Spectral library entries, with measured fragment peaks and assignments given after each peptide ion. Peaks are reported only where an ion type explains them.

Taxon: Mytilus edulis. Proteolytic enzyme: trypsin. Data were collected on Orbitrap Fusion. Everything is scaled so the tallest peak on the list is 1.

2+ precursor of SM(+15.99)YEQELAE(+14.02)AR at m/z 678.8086
(136.076 0.089) <immonium Y>, (171.077 0.152) <b2-CH4SO>, (175.120 0.073) <y1>, (235.076 0.649) <b2>, (246.158 0.118) <y2>, (265.120 0.044) <internal-YE-CO>, (293.115 0.066) <internal-YE>, (334.142 0.073) <b3-CH4SO>, (380.129 0.037) <b3-H2O>, (389.217 0.158) <y3>
(398.140 0.179) <b3>, (421.174 0.049) <internal-YEQ>, (443.225 0.026) <y4-NH3>, (460.255 0.312) <y4>, (463.186 0.033) <b4-CH4SO>, (499.190 0.030) <a4>, (527.184 0.069) <b4>, (573.339 0.298) <y5>, (646.814 0.100) <precursor-CH4SO 2+>, (684.369 0.028) <y6-H2O>
(702.382 0.362) <y6>, (784.279 0.028) <b6>, (812.437 0.050) <y7-H2O>, (813.419 0.114) <y7-NH3>, (830.441 0.628) <y7>, (941.477 0.084) <y8-H2O>, (959.484 0.459) <y8>, (1105.525 0.077) <y9-NH3>, (1122.547 1.000) <y9>
ID confidence: good